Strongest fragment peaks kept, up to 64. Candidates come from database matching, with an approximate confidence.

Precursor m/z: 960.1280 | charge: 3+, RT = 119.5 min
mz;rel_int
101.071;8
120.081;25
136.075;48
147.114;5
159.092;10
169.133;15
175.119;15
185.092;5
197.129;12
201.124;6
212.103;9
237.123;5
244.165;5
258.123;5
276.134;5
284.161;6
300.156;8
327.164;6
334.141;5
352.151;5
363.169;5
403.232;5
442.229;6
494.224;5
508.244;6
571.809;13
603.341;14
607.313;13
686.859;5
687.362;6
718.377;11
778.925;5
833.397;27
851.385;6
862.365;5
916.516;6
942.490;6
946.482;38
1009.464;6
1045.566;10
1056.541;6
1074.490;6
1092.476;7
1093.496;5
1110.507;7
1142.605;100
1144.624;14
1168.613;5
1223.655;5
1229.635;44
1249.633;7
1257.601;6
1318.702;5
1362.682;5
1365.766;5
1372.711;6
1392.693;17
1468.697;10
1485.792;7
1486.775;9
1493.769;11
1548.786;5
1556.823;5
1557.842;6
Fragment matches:
y1 +R 175.119
y3 +LD 403.232
y5 +SL 603.341
y6 +D 718.377
y7 +D 833.397
y8 +I 946.482
y9 +V 1045.566
y10 +P 1142.605
y10++ 571.809
y11 +S 1229.635
y12 +Y 1392.693
y13 +T 1493.769
b2 +LS 201.124
b5 +GSY 508.244
b6 +V 607.313
b8 +EN[Deamidated] 851.385
b10 +GT 1009.464
b11 +T 1110.507
b4-H2O 327.164
b11-H2O 1092.476
internal PV-CO 169.133
internal SP 185.092
internal PV 197.129
internal FQ 276.134
internal SPV 284.161
internal TYS-H2O 334.141
internal TYS 352.151
Imm-Q 101.071
Imm-F 120.081
Imm-Y 136.075
Peptide call: LSGSYVEN[Deamidated]GTTFQTYSPVIDDSLLDR
P(correct): 95%
Mods: deamidation on N8; Elemental formula: C126H192N30O47; Error: +2.3 ppm; Explained intensity: 70%; Backbone bonds with an ion: 17 of 25; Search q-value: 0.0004; Measured neutral mass: 2877.362 Da

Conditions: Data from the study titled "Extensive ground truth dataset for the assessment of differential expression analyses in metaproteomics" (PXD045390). Cleaved with trypsin. How were the spectra acquired? On Orbitrap Exploris 480, using HCD.